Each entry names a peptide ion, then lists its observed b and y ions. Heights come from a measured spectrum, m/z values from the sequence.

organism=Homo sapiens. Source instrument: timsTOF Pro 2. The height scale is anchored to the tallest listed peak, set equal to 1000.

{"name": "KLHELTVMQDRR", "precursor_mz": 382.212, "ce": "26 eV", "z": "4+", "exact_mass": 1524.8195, "ms2": [[331.220, 500, "y2"], [379.245, 851, "b3"], [402.711, 713, "y6^2+"], [411.248, 213, "b7^2+"], [453.235, 1000, "y7^2+"], [508.288, 234, "b4"], [509.777, 904, "y8^2+"], [574.298, 170, "y9^2+"], [574.306, 542, "y4"], [642.828, 638, "y10^2+"], [705.346, 489, "y5"], [722.420, 362, "b6"], [804.414, 426, "y6"]]}

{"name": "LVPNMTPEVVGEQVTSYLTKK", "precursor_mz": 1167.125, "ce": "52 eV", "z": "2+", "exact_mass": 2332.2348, "ms2": [[555.296, 419, "b5"], [656.344, 919, "b6"], [1080.576, 1000, "b10"], [1253.674, 323, "y11"], [1352.742, 194, "y12"], [1677.906, 323, "y15"]]}

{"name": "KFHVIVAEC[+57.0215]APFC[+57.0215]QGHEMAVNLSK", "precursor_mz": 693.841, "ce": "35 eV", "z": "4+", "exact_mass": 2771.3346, "ms2": [[347.229, 409, "y3"], [362.729, 391, "b6^2+"], [413.230, 400, "b3"], [461.272, 109, "y4"], [462.769, 100, "b8^2+"], [512.298, 718, "b4"], [542.784, 1000, "b9^2+"], [543.274, 91, "y10^2+"], [560.340, 282, "y5"], [625.382, 582, "b5"], [631.377, 191, "y6"], [687.319, 427, "y12^2+"], [724.450, 500, "b6"], [760.853, 236, "y13^2+"], [762.418, 218, "y7"], [795.488, 218, "b7"], [809.379, 627, "y14^2+"], [844.898, 436, "y15^2+"], [924.530, 191, "b8"], [1024.953, 409, "y18^2+"], [1028.519, 91, "y9"], [1084.561, 100, "b9"], [1085.541, 545, "y10"], [1107.008, 91, "b19^2+"], [1155.598, 227, "b10"]]}

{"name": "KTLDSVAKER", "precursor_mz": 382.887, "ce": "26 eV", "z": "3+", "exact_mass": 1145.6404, "ms2": [[252.150, 1000, "y4^2+"], [432.257, 352, "y3"], [503.294, 141, "y4"], [602.362, 930, "y5"], [689.394, 887, "y6"], [804.421, 324, "y7"]]}

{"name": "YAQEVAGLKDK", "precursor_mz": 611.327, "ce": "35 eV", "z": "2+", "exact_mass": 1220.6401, "ms2": [[492.209, 1000, "b4"], [560.340, 778, "y5"], [631.377, 259, "y6"], [859.488, 284, "y8"], [1058.584, 123, "y10"]]}

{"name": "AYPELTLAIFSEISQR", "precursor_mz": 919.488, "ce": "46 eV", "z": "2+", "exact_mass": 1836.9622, "ms2": [[303.178, 755, "y2"], [332.160, 585, "b3"], [390.210, 500, "y3"], [461.203, 472, "b4"], [503.294, 698, "y4"], [574.287, 217, "b5"], [632.336, 349, "y5"], [675.335, 623, "b6"], [719.368, 349, "y6"], [788.419, 500, "b7"], [859.456, 132, "b8"], [866.437, 688, "y7"], [972.540, 198, "b9"], [979.521, 415, "y8"], [1050.558, 688, "y9"], [1119.609, 434, "b10"], [1163.642, 1000, "y10"], [1264.690, 415, "y11"], [1377.774, 406, "y12"], [1506.816, 104, "y13"], [1603.869, 113, "y14"]]}